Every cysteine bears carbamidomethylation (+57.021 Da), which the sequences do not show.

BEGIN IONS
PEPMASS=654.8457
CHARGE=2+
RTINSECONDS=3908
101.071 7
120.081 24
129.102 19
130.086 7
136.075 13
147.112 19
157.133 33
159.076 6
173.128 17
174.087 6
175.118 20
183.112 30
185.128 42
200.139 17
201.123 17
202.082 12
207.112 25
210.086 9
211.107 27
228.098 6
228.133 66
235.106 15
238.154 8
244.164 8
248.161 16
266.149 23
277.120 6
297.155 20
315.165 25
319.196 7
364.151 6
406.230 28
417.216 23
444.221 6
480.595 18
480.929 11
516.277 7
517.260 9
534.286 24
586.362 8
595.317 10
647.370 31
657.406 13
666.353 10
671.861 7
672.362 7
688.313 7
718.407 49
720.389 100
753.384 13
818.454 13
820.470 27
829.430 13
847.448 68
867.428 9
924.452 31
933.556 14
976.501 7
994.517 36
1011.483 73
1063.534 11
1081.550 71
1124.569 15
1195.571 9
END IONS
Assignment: ALISGNSASSFVR, 90%
Chemical formula: C56H93N17O19
Backbone bonds with an ion: 8 of 12
Precursor neutral mass: 1307.677 Da
Peak assignments: 175.118 = y_1, 595.317 = y_5, 666.353 = y_6, 753.384 = y_7, 867.428 = y_8, 924.452 = y_9, 1011.483 = y_10, 1124.569 = y_11, 185.128 = b_2, 157.133 = a_2, 120.081 = imm. F
Probably co-isolated: LNSFEALQSATK, charge 2, m/z 654.84; its peaks: 147.112 = y_1, 228.133 = b_2, 248.161 = y_2, 315.165 = b_3, 319.196 = y_3, 406.230 = y_4, 534.286 = y_5, 647.370 = y_6, 718.407 = y_7, 847.448 = y_8, 994.517 = y_9, 1081.550 = y_10

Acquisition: The material is from Marchantia polymorpha. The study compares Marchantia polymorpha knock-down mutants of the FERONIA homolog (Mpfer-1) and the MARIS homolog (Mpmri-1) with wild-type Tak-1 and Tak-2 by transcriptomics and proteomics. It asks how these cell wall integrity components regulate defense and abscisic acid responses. Sample details: run type: fraction series; material: thallus with rhizoids; pooled conditions: Tak-1, Tak-2, Mpfer-1, Mpmri-1; extract: strong cation exchange fractionation; fraction: SCX fraction 7. Enzyme used for proteolysis: trypsin. Instrument used: Q Exactive Plus. Fragmentation used: HCD.